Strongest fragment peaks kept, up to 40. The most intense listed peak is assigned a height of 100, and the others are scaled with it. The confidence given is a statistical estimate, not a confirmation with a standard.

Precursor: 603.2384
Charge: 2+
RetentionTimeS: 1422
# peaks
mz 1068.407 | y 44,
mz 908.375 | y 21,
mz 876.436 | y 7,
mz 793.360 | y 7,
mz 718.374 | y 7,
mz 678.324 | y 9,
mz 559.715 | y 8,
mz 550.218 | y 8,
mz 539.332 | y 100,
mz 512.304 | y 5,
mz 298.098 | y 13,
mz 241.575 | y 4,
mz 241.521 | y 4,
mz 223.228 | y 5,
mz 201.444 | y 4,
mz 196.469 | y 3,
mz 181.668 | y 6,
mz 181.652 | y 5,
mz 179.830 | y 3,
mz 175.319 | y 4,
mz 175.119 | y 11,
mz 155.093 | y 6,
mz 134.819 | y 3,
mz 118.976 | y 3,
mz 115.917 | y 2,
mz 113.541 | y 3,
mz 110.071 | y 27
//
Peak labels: 175.119 [y1], 678.324 [y5], 793.360 [y6], 908.375 [y7], 1068.407 [y8], 298.098 [b2], 110.071 [imm. H]
Rank 1: HC(cam)DDTIC(cam)ER
Posterior probability: 99%
Modified residues: carbamidomethylation on C2 and carbamidomethylation on C7
Elemental formula: C45H72N16O19S2
Calculated mass: 1204.4601 Da
Precursor error: +1.8 ppm
Share of listed intensity explained: 41%
Bonds covered: 5 of 8
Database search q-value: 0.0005
Source protein: Mycothione reductase (mtr, P9WHH3)

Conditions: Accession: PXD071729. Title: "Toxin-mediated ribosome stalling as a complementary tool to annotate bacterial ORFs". Organism of origin: Mycobacterium tuberculosis H37Rv. The protease here was trypsin. The instrument in this experiment was Orbitrap Eclipse.